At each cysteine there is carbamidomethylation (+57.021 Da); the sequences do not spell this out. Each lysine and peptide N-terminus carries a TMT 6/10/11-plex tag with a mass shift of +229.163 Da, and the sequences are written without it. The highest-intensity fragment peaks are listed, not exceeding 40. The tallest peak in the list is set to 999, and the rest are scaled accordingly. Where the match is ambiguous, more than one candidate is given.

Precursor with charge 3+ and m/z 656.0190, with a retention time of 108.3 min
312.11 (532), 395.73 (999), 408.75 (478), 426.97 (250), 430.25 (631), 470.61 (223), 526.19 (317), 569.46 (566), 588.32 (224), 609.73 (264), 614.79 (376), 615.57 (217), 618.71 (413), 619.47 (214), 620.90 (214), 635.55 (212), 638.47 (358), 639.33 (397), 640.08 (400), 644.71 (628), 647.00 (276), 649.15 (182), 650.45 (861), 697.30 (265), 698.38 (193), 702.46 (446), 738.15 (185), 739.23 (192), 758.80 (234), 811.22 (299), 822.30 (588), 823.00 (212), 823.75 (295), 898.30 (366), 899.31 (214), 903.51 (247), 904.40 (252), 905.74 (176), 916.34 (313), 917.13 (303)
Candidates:
* SIPGLNEQCVLVDHR [almost certain]
PTMs: only the fixed ones
Chemical formula: C81[13C]4H141N24[15N]O26S
Mass error: +2.4 ppm
Matched intensity: 30%
Cleavages seen: 10 of 14
Protein: Short transient receptor potential channel 4 (Trpc4, Q9QUQ5)
Neutral mass: 1965.035 Da
Order taken from the database: S1-I2, P3-L5, H14-R15
Peak labels: b2 = 430.25, y2 = 312.11, y5 = 639.33, b9 2+ = 614.79, y7 = 898.30, y4 = 526.19, b6 = 811.22, b5 = 697.30, y3 = 426.97, b7 2+ = 470.61, y7 M+1 = 899.31, y10 2+ = 635.55, y6 = 738.15

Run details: Species listed for the study: Homo sapiens and Mus musculus. Recorded for this sample: material: hippocampus; tmt channels: Ubqln2 knockout and wild type littermates mixed; method: TMT10-plex SPS-MS3, Orbitrap Fusion; fraction: 6. The digesting enzyme was trypsin. Frag. method: CID. Fragment masses are of low resolution, good to about 0.5 m/z.